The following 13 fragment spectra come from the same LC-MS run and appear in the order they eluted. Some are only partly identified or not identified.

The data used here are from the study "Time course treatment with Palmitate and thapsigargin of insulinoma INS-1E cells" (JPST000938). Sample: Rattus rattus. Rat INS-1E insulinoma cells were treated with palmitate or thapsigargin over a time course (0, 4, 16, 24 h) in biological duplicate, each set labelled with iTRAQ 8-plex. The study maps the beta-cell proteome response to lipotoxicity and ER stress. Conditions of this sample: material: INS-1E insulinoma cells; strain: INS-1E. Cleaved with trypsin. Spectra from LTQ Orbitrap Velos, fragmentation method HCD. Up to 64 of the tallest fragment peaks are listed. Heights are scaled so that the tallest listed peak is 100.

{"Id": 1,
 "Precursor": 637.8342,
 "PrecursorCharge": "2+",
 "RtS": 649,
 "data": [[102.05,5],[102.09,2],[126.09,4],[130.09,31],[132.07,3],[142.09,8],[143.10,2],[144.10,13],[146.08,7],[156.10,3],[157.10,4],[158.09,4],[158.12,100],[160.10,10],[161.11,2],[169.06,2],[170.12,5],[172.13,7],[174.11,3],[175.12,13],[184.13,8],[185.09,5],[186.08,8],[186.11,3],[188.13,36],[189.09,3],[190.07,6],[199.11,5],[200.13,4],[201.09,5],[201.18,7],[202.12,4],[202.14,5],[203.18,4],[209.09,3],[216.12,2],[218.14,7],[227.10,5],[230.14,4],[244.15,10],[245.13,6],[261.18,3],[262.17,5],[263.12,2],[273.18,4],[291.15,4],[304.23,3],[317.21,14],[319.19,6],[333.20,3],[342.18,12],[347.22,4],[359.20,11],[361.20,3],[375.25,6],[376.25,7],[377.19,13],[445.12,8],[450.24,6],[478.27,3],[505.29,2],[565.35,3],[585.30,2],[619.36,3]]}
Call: (+304.21)-AEGQPEPSR
Confidence: 90%
Runners-up: -
Cleavages seen: 5 of 8
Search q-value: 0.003
Protein match: Receptor-type tyrosine-protein phosphatase-like N (Ptprn, Q63259)
Precursor neutral mass: 1273.654 Da
Labelled peaks: 102.05 [imm(E)], 158.09 [y1-NH3+], 175.12 [y1+], 245.13 [y2-NH3+], 342.18 [y3-NH3+], 359.20 [y3+], 376.25 [b1+], 377.19 [y7-NH3++], 505.29 [b2+], 585.30 [y5+]

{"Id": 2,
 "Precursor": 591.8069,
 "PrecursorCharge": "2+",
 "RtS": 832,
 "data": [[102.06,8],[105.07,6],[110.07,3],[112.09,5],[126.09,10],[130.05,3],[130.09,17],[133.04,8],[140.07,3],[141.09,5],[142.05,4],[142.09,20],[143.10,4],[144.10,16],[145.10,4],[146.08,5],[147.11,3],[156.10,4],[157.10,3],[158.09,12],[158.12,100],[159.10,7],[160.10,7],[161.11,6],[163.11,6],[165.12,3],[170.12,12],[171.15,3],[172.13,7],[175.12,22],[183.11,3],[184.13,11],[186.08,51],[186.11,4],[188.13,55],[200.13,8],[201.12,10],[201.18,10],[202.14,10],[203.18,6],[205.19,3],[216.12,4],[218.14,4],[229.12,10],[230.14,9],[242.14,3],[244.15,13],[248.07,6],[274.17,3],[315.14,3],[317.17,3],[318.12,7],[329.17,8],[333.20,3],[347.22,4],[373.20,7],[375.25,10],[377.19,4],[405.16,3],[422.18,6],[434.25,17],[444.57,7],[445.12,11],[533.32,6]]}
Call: (+304.21)-EVVESC(+57.02)R
Confidence: 90%
Runners-up: -
Cleavages seen: 4 of 6
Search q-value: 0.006
Protein match: UDP-glucose 6-dehydrogenase (Ugdh, O70199)
Precursor neutral mass: 1181.599 Da
Labelled peaks: 102.06 [imm(E)], 112.09 [imm(R-NH3)], 133.04 [imm(C(cam))], 158.09 [y1-NH3+], 175.12 [y1+], 318.12 [y2-NH3+], 405.16 [y3-NH3+], 422.18 [y3+], 434.25 [b1+], 533.32 [b2+]

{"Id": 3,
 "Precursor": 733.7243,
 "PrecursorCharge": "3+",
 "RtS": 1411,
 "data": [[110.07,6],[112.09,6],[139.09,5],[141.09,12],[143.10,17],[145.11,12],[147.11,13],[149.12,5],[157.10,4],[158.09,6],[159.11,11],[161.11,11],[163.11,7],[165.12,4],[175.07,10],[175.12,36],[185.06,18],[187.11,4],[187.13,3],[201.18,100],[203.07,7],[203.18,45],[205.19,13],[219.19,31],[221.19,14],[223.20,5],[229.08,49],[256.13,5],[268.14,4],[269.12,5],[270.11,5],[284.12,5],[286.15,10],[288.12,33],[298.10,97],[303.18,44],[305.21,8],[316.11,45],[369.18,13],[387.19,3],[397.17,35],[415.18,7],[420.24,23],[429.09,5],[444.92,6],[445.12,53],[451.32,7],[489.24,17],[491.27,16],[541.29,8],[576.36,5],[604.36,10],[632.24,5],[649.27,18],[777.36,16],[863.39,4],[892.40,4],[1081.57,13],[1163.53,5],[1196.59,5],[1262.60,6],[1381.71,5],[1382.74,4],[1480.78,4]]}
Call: (+42.01)-ADSVVGK(+304.21)DK(+304.21)C(+57.02)GEQR
Confidence: 99%
Runners-up: -
Cleavages seen: 9 of 13
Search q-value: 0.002
Precursor neutral mass: 2198.151 Da
Labelled peaks: 112.09 [imm(R-NH3)], 157.10 [internal-VG], 158.09 [y1-NH3+], 159.11 [internal-SV-CO], 175.07 [internal-DS-CO], 175.12 [y1+], 185.06 [internal-DS-H2O], 187.11 [internal-SV], 203.07 [internal-DS], 229.08 [b2+], 286.15 [y2-NH3+], 288.12 [a3+], 298.10 [b3-H2O+], 303.18 [y2+], 305.21 [tag ion], 316.11 [b3+], 387.19 [a4+], 397.17 [b4-H2O+], 415.18 [b4+], 489.24 [y4+], 541.29 [y6++], 632.24 [y5-NH3+], 649.27 [y5+], 1081.57 [y6+], 1196.59 [y7+]

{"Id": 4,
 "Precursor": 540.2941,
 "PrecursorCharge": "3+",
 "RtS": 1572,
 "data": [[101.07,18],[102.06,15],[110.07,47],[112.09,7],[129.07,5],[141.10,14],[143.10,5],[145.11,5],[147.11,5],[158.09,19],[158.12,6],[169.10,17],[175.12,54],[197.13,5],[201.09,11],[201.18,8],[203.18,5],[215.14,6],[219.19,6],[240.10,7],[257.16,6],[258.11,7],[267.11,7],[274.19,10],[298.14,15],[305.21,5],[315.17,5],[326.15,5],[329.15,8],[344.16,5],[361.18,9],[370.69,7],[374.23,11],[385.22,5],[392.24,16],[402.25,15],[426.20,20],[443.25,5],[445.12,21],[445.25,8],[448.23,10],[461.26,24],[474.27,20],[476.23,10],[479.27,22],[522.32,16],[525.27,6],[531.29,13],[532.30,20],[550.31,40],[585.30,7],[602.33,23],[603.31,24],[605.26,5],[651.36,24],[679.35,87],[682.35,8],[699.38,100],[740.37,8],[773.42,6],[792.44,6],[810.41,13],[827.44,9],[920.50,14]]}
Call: (+304.21)-SSAEIQPAEQVR
Confidence: 99%
Runners-up: -
Cleavages seen: 11 of 11
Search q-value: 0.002
Protein match: Erythrocyte membrane protein band 4.1-like 2 (Epb41l2, A0A0G2K162)
Precursor neutral mass: 1617.860 Da
Labelled peaks: 101.07 [imm(Q)], 102.06 [imm(E)], 112.09 [imm(R-NH3)], 141.10 [internal-PA-CO], 158.09 [y1-NH3+], 169.10 [internal-PA], 175.12 [y1+], 201.09 [internal-AE], 240.10 [internal-EQ-H2O], 257.16 [y2-NH3+], 258.11 [internal-EQ], 274.19 [y2+], 298.14 [internal-PAE], 305.21 [tag ion], 329.15 [internal-AEQ], 385.22 [y3-NH3+], 392.24 [b1+], 402.25 [y3+], 426.20 [internal-QPAE], 461.26 [b2-H2O+], 479.27 [b2+], 522.32 [a3+], 525.27 [internal-PAEQV], 531.29 [y4+], 532.30 [b3-H2O+], 550.31 [b3+], 585.30 [y5-NH3+], 602.33 [y5+], 651.36 [a4+], 679.35 [b4+], 682.35 [y6-NH3+], 699.38 [y6+], 792.44 [b5+], 810.41 [y7-NH3+], 827.44 [y7+], 920.50 [b6+]

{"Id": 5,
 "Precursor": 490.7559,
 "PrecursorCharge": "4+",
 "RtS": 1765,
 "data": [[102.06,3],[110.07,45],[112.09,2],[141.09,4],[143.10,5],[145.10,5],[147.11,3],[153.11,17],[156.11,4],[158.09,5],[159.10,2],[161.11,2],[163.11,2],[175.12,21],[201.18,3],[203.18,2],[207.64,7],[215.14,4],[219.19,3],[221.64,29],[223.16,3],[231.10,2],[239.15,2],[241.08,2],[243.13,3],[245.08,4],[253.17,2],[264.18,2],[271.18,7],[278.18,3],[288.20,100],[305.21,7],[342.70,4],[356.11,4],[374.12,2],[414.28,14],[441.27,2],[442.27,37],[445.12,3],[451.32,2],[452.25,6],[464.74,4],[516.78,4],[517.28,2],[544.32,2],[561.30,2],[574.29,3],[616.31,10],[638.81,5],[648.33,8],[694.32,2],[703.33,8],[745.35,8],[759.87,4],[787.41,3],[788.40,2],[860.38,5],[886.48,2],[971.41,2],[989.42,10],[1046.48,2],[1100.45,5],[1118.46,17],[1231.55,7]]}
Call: (+304.21)-HIEEDEVRSSADLR
Confidence: 99%
Runners-up: -
Cleavages seen: 10 of 13
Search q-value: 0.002
Precursor neutral mass: 1958.994 Da
Labelled peaks: 102.06 [imm(E)], 110.07 [imm(H)], 112.09 [imm(R-NH3)], 158.09 [y1-NH3+], 175.12 [y1+], 215.14 [internal-IE-CO], 221.64 [b1++], 243.13 [internal-IE], 245.08 [internal-ED], 271.18 [y2-NH3+], 278.18 [b2++], 288.20 [y2+], 305.21 [tag ion], 342.70 [b3++], 356.11 [internal-EED-H2O], 374.12 [internal-EED], 414.28 [a1+], 442.27 [b1+], 452.25 [y8++], 464.74 [b5++], 516.78 [y9++], 517.28 [y9++ iso1], 561.30 [y5+], 574.29 [y10++], 638.81 [y11++], 648.33 [y6+], 694.32 [y12-H2O++], 703.33 [y12++], 759.87 [y13++], 787.41 [y7-NH3+], 788.40 [y7-NH3+ iso1], 886.48 [y8-NH3+]

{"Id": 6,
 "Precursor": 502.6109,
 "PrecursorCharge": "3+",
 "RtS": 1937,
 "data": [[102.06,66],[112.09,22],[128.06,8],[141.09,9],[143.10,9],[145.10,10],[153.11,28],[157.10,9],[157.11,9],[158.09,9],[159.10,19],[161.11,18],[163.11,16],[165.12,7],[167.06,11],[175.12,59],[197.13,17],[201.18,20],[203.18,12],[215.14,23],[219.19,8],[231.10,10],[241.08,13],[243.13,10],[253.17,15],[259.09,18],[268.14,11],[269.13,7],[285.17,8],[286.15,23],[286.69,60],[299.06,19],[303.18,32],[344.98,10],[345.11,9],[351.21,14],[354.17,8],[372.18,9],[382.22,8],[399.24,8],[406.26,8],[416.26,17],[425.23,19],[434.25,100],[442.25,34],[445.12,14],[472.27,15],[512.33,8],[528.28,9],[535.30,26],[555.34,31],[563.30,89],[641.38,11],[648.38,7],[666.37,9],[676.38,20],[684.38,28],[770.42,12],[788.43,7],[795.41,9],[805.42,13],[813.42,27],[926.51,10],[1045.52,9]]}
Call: (+304.21)-EELEEIRQR
Confidence: 95%
Runners-up: -
Cleavages seen: 7 of 8
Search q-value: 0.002
Precursor neutral mass: 1504.811 Da
Labelled peaks: 102.06 [imm(E)], 112.09 [imm(R-NH3)], 157.11 [y1-H2O+], 158.09 [y1-NH3+], 175.12 [y1+], 215.14 [internal-EL-CO], 231.10 [internal-EE-CO], 241.08 [internal-EE-H2O], 243.13 [internal-EL], 259.09 [internal-EE], 285.17 [y2-H2O+], 286.15 [y2-NH3+], 286.69 [y4++], 303.18 [y2+], 351.21 [y5++], 354.17 [internal-ELE-H2O], 372.18 [internal-ELE], 406.26 [a1+], 434.25 [b1+], 442.25 [y3-NH3+], 472.27 [y7++], 528.28 [y8-NH3++], 535.30 [a2+], 555.34 [y4-NH3+], 563.30 [b2+], 648.38 [a3+], 666.37 [b8++], 676.38 [b3+], 684.38 [y5-NH3+], 805.42 [b4+], 813.42 [y6-NH3+], 926.51 [y7-NH3+]

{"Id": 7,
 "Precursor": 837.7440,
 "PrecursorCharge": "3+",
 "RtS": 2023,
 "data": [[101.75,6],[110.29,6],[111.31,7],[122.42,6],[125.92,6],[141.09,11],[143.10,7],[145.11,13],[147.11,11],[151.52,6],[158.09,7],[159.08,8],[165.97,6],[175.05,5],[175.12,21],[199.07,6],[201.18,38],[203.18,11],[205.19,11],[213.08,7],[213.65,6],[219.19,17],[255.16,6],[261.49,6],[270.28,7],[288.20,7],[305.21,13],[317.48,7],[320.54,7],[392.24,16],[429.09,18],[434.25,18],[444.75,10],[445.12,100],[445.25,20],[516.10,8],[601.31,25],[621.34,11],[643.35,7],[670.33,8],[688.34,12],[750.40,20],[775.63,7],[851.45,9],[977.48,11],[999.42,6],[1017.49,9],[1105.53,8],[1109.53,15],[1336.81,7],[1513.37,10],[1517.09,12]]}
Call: (+304.21)-SAGTETGSNINASSELSPSAGNR
Confidence: 90%
Runners-up: -
Cleavages seen: 9 of 22
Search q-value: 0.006
Protein match: Sister chromatid cohesion protein PDS5 homolog A (Pds5a, A4L9P7)
Precursor neutral mass: 2510.210 Da
Labelled peaks: 158.09 [y1-NH3+], 175.12 [y1+], 305.21 [tag ion], 392.24 [b1+], 601.31 [y6+], 621.34 [b4+], 670.33 [y7-H2O+], 688.34 [y7+], 750.40 [b5+], 851.45 [b6+], 977.48 [b8-H2O+], 1017.49 [y10+], 1109.53 [b9+]

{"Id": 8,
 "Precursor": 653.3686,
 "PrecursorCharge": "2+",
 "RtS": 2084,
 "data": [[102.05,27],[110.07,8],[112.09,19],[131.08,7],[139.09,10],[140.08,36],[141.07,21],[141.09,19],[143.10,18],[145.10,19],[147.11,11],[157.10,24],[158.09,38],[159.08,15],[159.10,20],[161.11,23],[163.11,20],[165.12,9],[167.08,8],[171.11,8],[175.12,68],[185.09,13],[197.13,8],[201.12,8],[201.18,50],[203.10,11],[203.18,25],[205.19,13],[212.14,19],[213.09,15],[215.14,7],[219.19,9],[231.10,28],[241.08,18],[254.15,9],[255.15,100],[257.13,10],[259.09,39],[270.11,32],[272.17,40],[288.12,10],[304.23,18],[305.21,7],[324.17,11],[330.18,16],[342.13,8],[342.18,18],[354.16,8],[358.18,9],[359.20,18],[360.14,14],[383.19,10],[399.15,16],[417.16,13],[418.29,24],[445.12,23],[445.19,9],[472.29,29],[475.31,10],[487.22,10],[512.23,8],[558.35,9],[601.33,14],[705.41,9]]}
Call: (+304.21)-LGTEEISPR
Confidence: 99%
Runners-up: -
Cleavages seen: 7 of 8
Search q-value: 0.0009
Protein match: Unconventional myosin-Ic (Myo1c, Q63355)
Precursor neutral mass: 1304.723 Da
Labelled peaks: 102.05 [imm(E)], 112.09 [imm(R-NH3)], 158.09 [y1-NH3+], 175.12 [y1+], 255.15 [y2-NH3+], 270.11 [internal-GTE-H2O], 272.17 [y2+], 288.12 [internal-GTE], 305.21 [tag ion], 342.13 [internal-TEE-H2O], 342.18 [y3-NH3+], 359.20 [y3+], 360.14 [internal-TEE], 417.16 [internal-GTEE], 418.29 [b1+], 472.29 [y4+], 475.31 [b2+], 558.35 [b3-H2O+], 601.33 [y5+], 705.41 [b4+]

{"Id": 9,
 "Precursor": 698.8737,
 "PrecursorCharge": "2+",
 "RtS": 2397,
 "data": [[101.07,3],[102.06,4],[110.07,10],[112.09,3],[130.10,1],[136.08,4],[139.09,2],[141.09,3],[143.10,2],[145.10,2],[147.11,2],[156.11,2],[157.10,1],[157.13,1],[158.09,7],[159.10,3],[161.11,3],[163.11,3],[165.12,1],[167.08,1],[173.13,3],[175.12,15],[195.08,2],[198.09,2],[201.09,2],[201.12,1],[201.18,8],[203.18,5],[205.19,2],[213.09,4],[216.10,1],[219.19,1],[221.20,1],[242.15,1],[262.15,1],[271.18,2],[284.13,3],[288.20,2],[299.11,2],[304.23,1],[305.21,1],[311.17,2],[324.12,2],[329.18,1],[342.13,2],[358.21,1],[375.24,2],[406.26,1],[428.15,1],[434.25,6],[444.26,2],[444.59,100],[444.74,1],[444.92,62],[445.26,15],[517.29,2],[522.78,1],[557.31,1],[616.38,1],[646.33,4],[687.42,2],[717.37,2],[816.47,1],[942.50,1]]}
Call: (+304.21)-EM(+15.99)EALQSLR
Confidence: 90%
Runners-up: -
Cleavages seen: 7 of 8
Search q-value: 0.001
Protein match: Lysine-specific demethylase 5B (Kdm5b, A0A0G2K3N6)
Precursor neutral mass: 1395.733 Da
Labelled peaks: 101.07 [imm(Q)], 102.06 [imm(E)], 112.09 [imm(R-NH3)], 158.09 [y1-NH3+], 175.12 [y1+], 271.18 [y2-NH3+], 288.20 [y2+], 305.21 [tag ion], 358.21 [y3-NH3+], 375.24 [y3+], 406.26 [a1+], 434.25 [b1+], 517.29 [b2-CH4SO+], 616.38 [y5+], 646.33 [b3-CH4SO+], 687.42 [y6+], 717.37 [b4-CH4SO+], 816.47 [y7+]

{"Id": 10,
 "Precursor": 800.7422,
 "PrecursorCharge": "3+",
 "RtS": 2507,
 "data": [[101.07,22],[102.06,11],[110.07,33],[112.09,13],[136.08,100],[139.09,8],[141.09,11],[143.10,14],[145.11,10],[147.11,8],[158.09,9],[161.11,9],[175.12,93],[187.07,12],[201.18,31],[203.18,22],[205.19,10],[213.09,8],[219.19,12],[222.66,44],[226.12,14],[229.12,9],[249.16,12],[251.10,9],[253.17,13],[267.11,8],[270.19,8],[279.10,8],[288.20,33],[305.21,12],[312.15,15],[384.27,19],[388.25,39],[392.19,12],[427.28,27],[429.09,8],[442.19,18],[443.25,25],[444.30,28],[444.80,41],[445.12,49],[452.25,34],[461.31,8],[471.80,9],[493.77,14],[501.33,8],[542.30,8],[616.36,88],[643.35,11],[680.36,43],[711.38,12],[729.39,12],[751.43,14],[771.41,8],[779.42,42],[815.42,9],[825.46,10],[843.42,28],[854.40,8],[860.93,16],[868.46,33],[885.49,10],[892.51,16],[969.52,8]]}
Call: no peptide assigned
Precursor neutral mass: 2399.205 Da

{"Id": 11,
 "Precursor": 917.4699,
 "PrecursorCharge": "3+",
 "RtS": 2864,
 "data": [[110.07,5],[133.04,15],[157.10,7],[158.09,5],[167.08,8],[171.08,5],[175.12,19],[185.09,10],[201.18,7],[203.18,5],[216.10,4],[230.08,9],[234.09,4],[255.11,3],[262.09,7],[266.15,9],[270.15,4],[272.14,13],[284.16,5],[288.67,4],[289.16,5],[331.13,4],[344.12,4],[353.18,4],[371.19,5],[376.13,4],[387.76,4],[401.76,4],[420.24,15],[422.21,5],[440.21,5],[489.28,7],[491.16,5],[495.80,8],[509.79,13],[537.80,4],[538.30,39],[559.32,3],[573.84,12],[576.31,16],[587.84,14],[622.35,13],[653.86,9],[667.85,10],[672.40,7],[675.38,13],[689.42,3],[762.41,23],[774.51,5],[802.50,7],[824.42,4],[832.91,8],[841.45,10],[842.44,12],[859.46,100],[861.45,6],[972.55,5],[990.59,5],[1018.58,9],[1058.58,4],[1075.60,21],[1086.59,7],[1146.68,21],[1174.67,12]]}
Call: (+304.21)-DRLLSEGVC(+57.02)TNDNIPSVSSINR
Confidence: 99%
Runners-up: -
Cleavages seen: 17 of 21
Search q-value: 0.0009
Protein match: Paired box protein Pax-6 (Pax6, P63016)
Precursor neutral mass: 2749.388 Da
Labelled peaks: 133.04 [imm(C(cam))], 157.10 [internal-GV], 158.09 [y1-NH3+], 167.08 [internal-PS-H2O], 175.12 [y1+], 185.09 [internal-PS], 216.10 [internal-TN], 230.08 [internal-ND], 234.09 [internal-C(+57.02)T-CO], 262.09 [internal-C(+57.02)T], 266.15 [internal-PSV-H2O], 272.14 [y2-NH3+], 284.16 [internal-PSV], 288.67 [b2++], 289.16 [y2+], 331.13 [internal-TND], 344.12 [internal-NDN], 371.19 [internal-PSVS], 376.13 [internal-C(+57.02)TN], 401.76 [b4++], 420.24 [b1+], 440.21 [internal-DNIP], 489.28 [y4+], 491.16 [internal-C(+57.02)TND], 509.79 [b6++], 538.30 [b7++], 559.32 [b2-NH3+], 576.31 [y5+], 587.84 [b8++], 667.85 [b9++], 672.40 [b3-NH3+], 675.38 [y6+], 689.42 [b3+], 762.41 [y7+], 774.51 [a4+], 802.50 [b4+], 832.91 [b12++], 841.45 [y8-H2O+], 842.44 [y8-NH3+], 859.46 [y8+], 972.55 [y9+], 990.59 [a6+], 1018.58 [b6+], 1058.58 [b7-NH3+], 1075.60 [b7+], 1086.59 [y10+], 1146.68 [a8+], 1174.67 [b8+]

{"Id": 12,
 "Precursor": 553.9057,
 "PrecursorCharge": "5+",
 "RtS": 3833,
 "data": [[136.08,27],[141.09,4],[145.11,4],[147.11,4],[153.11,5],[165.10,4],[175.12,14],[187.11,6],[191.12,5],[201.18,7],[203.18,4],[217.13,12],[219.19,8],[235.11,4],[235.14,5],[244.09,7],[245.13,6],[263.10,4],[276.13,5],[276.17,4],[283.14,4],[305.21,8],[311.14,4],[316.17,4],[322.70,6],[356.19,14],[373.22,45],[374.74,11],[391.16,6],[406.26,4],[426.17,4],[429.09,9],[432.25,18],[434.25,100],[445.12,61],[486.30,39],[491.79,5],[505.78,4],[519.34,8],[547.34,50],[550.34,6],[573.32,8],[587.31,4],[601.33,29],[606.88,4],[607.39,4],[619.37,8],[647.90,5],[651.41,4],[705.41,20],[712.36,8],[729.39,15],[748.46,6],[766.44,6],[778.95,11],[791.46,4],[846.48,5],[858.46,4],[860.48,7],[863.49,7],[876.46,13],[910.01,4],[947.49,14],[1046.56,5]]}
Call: (+304.21)-EIPFAK(+304.21)DFYVAFQDLPTR
Confidence: 99%
Runners-up: -
Cleavages seen: 15 of 17
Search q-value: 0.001
Protein match: DNA replication licensing factor MCM6 (Mcm6, A0ABK0L4H1)
Precursor neutral mass: 2764.492 Da
Labelled peaks: 136.08 [imm(Y)], 175.12 [y1+], 187.11 [y3++], 217.13 [internal-PF-CO], 235.11 [internal-DF-CO], 235.14 [y4-NH3++], 244.09 [internal-QD], 245.13 [internal-PF], 263.10 [internal-DF], 276.13 [internal-FQ], 276.17 [y2+], 283.14 [internal-FY-CO], 305.21 [tag ion], 311.14 [internal-FY], 316.17 [internal-PFA], 356.19 [y3-NH3+], 373.22 [y3+], 391.16 [internal-FQD], 406.26 [a1+], 426.17 [internal-DFY], 434.25 [b1+], 486.30 [y4+], 519.34 [a2+], 547.34 [b2+], 601.33 [y5+], 619.37 [internal-AK(+304.21)D], 647.90 [b6++], 651.41 [internal-FAK(+304.21)], 705.41 [b7++], 712.36 [y6-NH3+], 729.39 [y6+], 748.46 [internal-PFAK(+304.21)], 766.44 [internal-FAK(+304.21)D], 778.95 [b8++], 791.46 [b4+], 858.46 [y7-H2O+], 860.48 [b9++], 863.49 [internal-PFAK(+304.21)D], 876.46 [y7+], 910.01 [b10++], 947.49 [y8+], 1046.56 [y9+]

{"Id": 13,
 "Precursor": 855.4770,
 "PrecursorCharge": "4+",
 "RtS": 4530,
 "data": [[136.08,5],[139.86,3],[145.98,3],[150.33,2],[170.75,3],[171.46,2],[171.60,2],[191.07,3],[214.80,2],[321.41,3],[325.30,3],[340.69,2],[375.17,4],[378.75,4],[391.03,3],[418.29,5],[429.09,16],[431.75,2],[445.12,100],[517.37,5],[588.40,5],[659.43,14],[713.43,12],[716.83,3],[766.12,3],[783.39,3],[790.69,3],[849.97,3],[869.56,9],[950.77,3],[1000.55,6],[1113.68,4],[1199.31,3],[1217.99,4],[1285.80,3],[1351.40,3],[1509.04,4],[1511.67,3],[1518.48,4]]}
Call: (+304.21)-LVAAPLFELYDNAPGYGPIISSLPQLLSR
Confidence: 90%
Runners-up: -
Cleavages seen: 8 of 28
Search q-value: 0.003
Protein match: Cleavage and polyadenylation specificity factor subunit 5 (Nudt21, Q4KM65)
Precursor neutral mass: 3417.879 Da
Labelled peaks: 136.08 [imm(Y)], 375.17 [internal-PGYG], 418.29 [b1+], 517.37 [b2+], 588.40 [b3+], 659.43 [b4+], 713.43 [y6+], 869.56 [b6+], 1000.55 [y9+], 1113.68 [y10+]